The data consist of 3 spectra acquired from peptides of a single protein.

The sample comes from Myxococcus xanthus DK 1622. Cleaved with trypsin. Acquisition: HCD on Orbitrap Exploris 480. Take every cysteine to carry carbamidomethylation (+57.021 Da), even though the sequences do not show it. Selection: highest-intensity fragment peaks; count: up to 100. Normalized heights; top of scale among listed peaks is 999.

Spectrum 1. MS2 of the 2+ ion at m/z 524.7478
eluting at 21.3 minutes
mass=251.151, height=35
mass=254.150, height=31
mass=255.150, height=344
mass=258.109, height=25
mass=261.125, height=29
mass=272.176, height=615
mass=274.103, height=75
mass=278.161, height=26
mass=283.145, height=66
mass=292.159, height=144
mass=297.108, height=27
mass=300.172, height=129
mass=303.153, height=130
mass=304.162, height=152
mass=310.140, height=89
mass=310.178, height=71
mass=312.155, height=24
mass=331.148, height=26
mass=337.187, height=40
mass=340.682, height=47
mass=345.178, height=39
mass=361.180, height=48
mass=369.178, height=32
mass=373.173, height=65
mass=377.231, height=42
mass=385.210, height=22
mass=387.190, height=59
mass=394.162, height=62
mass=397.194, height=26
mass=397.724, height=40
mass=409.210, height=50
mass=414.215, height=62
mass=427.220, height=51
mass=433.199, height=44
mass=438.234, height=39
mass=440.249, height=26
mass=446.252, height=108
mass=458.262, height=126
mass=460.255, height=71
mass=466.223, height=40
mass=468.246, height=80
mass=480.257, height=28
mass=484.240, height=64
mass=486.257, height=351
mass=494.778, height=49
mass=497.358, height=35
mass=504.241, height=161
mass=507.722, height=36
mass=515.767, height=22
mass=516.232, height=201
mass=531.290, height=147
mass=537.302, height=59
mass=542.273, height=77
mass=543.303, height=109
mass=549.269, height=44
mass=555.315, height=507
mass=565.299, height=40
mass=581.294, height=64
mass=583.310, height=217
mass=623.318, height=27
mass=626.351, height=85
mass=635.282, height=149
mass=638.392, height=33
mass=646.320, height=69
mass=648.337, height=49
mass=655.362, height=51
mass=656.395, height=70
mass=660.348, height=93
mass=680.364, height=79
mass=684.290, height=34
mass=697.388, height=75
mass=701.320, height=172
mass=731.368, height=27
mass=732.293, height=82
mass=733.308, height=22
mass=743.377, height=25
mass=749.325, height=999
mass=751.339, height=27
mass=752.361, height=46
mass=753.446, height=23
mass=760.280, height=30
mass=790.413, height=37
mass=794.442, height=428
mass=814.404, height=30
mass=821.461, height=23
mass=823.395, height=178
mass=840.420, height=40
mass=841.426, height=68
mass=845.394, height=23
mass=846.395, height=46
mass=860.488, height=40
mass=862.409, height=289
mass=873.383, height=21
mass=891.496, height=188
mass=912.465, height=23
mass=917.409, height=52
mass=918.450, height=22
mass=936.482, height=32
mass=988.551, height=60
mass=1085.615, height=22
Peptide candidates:
#1 WLNMAEER - high
Identified fragments: 749.33 -> y6+; 272.18 -> a2+; 862.41 -> y7+; 516.23 -> prec-NH3++; 504.24 -> y4+; 304.16 -> y2+; 635.28 -> y5+; 300.17 -> b2+; 732.29 -> y6-NH3+; 414.22 -> b3+

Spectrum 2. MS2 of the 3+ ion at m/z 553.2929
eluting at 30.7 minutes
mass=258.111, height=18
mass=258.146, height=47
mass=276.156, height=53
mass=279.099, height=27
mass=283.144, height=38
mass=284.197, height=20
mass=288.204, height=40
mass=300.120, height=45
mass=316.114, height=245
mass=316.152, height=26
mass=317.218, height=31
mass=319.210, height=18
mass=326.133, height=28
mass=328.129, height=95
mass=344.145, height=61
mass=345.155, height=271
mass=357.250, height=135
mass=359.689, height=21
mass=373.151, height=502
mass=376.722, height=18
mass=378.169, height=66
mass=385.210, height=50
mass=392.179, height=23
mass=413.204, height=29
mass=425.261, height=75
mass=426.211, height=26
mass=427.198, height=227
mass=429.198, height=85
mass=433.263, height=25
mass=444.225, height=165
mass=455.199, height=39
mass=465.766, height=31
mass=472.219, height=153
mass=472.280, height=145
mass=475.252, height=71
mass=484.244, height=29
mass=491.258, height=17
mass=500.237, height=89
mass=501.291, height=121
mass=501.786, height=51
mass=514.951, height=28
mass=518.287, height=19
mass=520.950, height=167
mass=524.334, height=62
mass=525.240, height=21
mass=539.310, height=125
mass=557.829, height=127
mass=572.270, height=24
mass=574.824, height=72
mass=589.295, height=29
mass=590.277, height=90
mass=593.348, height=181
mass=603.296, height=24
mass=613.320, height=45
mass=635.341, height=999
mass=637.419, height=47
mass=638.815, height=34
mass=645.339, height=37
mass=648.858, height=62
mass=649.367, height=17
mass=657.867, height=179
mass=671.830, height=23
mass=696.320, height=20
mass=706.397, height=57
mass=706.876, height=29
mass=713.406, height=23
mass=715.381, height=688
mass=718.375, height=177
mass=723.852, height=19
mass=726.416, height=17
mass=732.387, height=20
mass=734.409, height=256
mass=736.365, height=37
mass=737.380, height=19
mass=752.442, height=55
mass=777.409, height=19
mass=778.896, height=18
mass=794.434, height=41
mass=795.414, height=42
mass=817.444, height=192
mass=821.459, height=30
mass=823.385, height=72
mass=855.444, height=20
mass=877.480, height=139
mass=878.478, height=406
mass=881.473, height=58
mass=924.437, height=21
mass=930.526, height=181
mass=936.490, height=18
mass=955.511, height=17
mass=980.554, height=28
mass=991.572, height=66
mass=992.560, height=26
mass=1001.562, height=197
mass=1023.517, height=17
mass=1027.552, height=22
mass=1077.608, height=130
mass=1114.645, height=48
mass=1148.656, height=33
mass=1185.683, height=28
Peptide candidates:
#1 DLDEALALVKDAQEK - high
Identified fragments: 715.38 -> y13++; 316.11 -> int. DEA; 1001.56 -> y9+; 817.44 -> y7+; 593.35 -> y11++; 930.53 -> y8+; 657.87 -> y12++; 718.38 -> y6+; 557.83 -> y10++; 501.29 -> y9++; 590.28 -> y5+; 429.20 -> int. LDEA; 475.25 -> y4+; 648.86 -> y12-H2O++; 344.15 -> b3+; 276.16 -> y2+; 385.21 -> int. EALA; 1114.65 -> y10+; 258.15 -> y2-H2O+; 465.77 -> y8++; 706.88 -> y13-NH3++; 326.13 -> b3-H2O+; 514.95 -> y14+++; 1185.68 -> y11+; 316.15 -> a3+; 572.27 -> y5-H2O+; 359.69 -> y6++; 284.20 -> int. ALV

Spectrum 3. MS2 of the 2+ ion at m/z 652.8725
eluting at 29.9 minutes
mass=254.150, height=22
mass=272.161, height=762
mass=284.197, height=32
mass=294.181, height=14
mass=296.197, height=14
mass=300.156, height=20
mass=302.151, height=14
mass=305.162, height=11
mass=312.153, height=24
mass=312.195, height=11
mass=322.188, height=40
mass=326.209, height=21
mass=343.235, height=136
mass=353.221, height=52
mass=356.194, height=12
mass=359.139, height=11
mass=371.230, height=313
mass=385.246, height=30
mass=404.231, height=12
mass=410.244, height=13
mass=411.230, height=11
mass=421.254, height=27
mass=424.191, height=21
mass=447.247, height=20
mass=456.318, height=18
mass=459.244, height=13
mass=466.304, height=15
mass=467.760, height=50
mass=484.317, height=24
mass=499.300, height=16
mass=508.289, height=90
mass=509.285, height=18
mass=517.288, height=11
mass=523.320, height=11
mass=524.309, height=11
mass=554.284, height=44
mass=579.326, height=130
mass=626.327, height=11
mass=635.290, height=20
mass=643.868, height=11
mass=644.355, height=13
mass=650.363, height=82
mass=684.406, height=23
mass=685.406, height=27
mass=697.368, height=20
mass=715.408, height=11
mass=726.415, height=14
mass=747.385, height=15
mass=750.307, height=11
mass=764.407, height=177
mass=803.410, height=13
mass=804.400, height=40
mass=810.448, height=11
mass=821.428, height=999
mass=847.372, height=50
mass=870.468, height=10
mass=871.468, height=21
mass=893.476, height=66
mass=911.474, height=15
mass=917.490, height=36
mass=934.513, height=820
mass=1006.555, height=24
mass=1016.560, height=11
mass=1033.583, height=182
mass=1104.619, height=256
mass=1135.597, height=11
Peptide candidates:
#1 SIAVIGNAASVFR - high
Identified fragments: 821.43 -> y8+; 934.51 -> y9+; 272.16 -> b3+; 371.23 -> b4+; 1104.62 -> y11+; 1033.58 -> y10+; 764.41 -> y7+; 343.24 -> a4+; 579.33 -> y5+; 508.29 -> y4+; 650.36 -> y6+; 353.22 -> b4-H2O+; 467.76 -> y9++; 322.19 -> y2+; 804.40 -> y8-NH3+; 917.49 -> y9-NH3+; 284.20 -> int. IAV; 421.25 -> y3+; 484.32 -> b5+; 254.15 -> b3-H2O+; 456.32 -> a5+; 466.30 -> b5-H2O+; 747.39 -> y7-NH3+; 726.42 -> b8+; 459.24 -> y9-NH3++; 644.36 -> prec-NH3++; 803.41 -> y8-H2O+; 404.23 -> y3-NH3+; 356.19 -> int. IGNA; 1016.56 -> y10-NH3+; 643.87 -> prec-H2O++; 523.32 -> b6-H2O+; 305.16 -> y2-NH3+
Likely co-fragmented peptide: HVFELALTLSPGSAECAR, charge 3, m/z 653.33; its peaks: 626.33 -> b5+; 697.37 -> b6+; 810.45 -> b7+; 847.37 -> y8+

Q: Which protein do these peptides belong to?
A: Urocanate hydratase (hutU, Q1D4A7).

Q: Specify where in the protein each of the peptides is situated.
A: DLDEALALVKDAQEK (212-226), SIAVIGNAASVFR (231-243), WLNMAEER (387-394).

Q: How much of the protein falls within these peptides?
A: In residues: 36 of 551, or 7%.